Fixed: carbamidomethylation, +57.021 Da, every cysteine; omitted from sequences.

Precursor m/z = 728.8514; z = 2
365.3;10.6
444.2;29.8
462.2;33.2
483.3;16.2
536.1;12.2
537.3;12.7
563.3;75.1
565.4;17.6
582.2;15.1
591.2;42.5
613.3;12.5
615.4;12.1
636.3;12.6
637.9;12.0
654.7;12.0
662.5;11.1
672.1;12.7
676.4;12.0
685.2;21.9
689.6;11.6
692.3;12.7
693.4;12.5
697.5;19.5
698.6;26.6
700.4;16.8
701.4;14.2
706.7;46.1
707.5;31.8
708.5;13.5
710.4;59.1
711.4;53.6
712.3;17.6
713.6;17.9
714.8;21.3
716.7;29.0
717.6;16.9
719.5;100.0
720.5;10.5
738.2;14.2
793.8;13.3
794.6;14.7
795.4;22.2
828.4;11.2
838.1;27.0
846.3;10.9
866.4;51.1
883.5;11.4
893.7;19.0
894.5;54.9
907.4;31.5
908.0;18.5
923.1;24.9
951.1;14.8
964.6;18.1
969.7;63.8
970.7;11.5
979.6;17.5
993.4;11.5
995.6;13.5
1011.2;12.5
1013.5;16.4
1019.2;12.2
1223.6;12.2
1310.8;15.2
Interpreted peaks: {"462.2": "y4", "563.3": "y5", "662.5": "y6", "719.5": "y7", "866.4": "y8", "1013.5": "y9", "636.3": "y11++", "672.1": "y12++", "444.2": "b4", "591.2": "b5", "738.2": "b6", "795.4": "b7", "894.5": "b8", "1223.6": "b11", "995.6": "b9 or y9-H2O", "720.5": "y7 iso1"}
What it could be:
  (carb)-AAEEFFGVTDLSK: 0.90
Modifications: carbamylation on the N-terminus; Formula: C65H97N15O23; Error: +0.0 ppm; Explained intensity: 35%; Bond coverage: 9 of 12; From protein: Penicillin-binding protein 1A/1B (ponA, P39793); Location: 208-220; Taxon: Bacillus subtilis; Precursor neutral mass: 1455.688 Da

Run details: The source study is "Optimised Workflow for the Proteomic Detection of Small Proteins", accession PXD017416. The sample derives from Bacillus subtilis subsp. subtilis str. 168. Sample conditions: strain: 168 trp+; material: cells; extract: Lys-C digest; method: LTQ Orbitrap Elite, CID. Fragmentation: CID. Expect fragment mass errors of up to 0.5 m/z.